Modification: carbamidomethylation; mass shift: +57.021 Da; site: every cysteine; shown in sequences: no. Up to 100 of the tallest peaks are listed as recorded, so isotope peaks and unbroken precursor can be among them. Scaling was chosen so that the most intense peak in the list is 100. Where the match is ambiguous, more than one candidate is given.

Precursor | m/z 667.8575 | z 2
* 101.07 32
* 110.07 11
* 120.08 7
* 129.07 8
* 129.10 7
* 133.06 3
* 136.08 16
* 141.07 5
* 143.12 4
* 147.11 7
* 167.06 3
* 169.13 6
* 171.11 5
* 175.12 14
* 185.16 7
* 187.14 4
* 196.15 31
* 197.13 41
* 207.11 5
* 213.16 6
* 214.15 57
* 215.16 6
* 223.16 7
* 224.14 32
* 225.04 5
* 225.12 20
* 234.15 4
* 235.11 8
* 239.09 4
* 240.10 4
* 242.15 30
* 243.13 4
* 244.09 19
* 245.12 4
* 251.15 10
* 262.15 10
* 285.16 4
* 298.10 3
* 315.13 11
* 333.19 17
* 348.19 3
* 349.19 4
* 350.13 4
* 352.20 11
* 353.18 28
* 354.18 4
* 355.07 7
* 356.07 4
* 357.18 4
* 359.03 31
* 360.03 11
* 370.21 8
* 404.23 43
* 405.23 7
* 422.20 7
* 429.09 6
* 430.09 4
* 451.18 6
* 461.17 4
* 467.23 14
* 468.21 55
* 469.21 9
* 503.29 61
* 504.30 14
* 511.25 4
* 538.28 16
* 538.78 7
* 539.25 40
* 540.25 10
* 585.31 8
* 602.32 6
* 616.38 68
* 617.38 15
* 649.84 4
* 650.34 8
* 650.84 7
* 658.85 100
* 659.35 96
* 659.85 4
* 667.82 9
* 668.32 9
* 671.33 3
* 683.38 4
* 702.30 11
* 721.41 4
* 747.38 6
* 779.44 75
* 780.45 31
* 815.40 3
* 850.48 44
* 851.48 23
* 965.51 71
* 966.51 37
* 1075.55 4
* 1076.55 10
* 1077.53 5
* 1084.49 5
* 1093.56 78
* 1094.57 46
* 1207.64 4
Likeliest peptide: QLQDAYIVAASR (confidence 0.99)
Elemental formula: C58H95N17O19; Precursor error: +1.1 ppm; Explained intensity: 79%; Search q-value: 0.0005; Source protein: acetyl-CoA C-acyltransferase (C7S16_2904, A0AAW9D2B2); Location: 4-15; Precursor neutral mass: 1333.700 Da; Order not shown by the fragments: Q1-L2
Assigned peaks:
mz,ion
175.12,y(1)
262.15,y(2)
333.19,y(3)
404.23,y(4)
503.29,y(5)
616.38,y(6)
779.44,y(7)
850.48,y(8)
965.51,y(9)
1093.56,y(10)
242.15,b(2)
370.21,b(3)
245.12,y(2)-NH3
1075.55,y(10)-H2O
538.28,y(10)-H2O 2+
224.14,b(2)-H2O
225.12,b(2)-NH3
352.20,b(3)-H2O
353.18,b(3)-NH3
467.23,b(4)-H2O
468.21,b(4)-NH3
539.25,b(5)-NH3
702.30,b(6)-NH3
815.40,b(7)-NH3
101.07,a(1)
214.15,a(2)
658.85,parent-H2O 2+
143.12,int(VA-CO)
171.11,int(VA)
185.16,int(IV-CO)
207.11,int(AY-CO)
213.16,int(IV)
235.11,int(AY)
244.09,int(QD)
315.13,int(QDA)
348.19,int(AYI)
350.13,int(DAY)
357.18,int(LQD)
136.08,immonium Y
215.16,a(2) isotope
354.18,b(3)-NH3 isotope
405.23,y(4) isotope
469.21,b(4)-NH3 isotope
504.30,y(5) isotope
538.78,y(10)-H2O 2+ isotope
540.25,b(5)-NH3 isotope
617.38,y(6) isotope
659.35,parent-H2O 2+ isotope
659.85,parent-H2O 2+ 2nd isotope
780.45,y(7) isotope
851.48,y(8) isotope
966.51,y(9) isotope
1094.57,y(10) isotope

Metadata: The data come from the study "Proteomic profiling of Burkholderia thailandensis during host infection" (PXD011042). Organisms in this study: Homo sapiens and Burkholderia thailandensis. Click reaction with biotin-alkyne and streptavidin enrichment; short SDS-PAGE lane cut into 10 bands, in-gel trypsin digestion; nanoLC C18 coupled to Q Exactive, data-dependent top-15, label-free spectral counting. The protease used was trypsin. The instrument used was Q Exactive.